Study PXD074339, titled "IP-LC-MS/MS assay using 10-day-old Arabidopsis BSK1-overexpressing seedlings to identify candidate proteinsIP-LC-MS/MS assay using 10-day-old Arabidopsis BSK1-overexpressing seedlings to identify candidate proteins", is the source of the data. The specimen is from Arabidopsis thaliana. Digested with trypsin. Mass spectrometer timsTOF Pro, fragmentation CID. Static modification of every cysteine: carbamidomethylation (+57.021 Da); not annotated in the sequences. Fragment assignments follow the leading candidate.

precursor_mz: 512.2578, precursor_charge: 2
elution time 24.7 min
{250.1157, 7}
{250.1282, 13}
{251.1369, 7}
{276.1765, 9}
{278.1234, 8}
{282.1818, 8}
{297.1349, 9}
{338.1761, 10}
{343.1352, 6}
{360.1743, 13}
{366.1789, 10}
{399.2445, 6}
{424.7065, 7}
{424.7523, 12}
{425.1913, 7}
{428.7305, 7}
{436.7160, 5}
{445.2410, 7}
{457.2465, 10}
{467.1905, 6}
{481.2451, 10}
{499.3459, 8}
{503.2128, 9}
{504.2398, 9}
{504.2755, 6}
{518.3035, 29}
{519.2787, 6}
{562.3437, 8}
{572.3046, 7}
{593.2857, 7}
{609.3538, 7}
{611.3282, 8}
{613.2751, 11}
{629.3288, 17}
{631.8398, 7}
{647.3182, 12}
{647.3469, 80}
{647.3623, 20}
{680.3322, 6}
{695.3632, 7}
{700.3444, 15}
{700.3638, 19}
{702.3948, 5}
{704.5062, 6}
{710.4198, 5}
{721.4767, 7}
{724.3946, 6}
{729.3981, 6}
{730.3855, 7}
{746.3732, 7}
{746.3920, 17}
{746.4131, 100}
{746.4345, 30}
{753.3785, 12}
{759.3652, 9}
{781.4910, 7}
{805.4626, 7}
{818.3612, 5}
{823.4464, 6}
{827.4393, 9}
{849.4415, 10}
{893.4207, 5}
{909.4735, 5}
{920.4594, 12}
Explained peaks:
mz,ion
518.3035,y4
647.3469,y5 +E
746.4131,y6 +V
909.4735,y7 +Y
251.1369,y4-NH3 2+
629.3288,y5-H2O
250.1157,a2
Best hit: NYVETLER (secure, 98%)
Modifications: none | Elemental formula: C44H70N12O16 | Mass error: -2.2 ppm | Matched intensity: 32% | Cleavages seen: 4 of 7 | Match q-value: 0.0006 | Measured neutral mass: 1022.501 Da | Order taken from the database: T5-R8